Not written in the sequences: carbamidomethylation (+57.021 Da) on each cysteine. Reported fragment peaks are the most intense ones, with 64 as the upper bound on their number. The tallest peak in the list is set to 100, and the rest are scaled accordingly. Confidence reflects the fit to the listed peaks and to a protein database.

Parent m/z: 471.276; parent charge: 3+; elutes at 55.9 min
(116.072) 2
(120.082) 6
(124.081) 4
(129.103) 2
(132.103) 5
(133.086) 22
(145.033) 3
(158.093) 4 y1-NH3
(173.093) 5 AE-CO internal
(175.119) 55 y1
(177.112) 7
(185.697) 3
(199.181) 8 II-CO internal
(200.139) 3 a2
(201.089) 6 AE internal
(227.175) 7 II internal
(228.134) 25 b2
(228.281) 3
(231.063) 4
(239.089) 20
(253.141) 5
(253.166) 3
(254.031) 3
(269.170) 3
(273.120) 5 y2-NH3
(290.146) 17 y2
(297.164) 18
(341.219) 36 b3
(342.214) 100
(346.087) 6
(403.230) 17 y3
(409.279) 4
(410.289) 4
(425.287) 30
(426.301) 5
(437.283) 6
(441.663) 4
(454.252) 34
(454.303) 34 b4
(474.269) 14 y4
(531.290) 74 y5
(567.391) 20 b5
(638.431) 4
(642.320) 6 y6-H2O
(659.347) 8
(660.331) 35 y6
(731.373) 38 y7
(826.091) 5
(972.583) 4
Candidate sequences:
- LNIIIIAEGAIDR isolated at M+1 (probable, 90%)
Modifications: none
Explained intensity: 55%
Bond coverage: 11 of 12
Order taken from the database: L1-N2

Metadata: Organism: Homo sapiens. The proteins underwent trypsin digestion. Fragment ions were generated by HCD.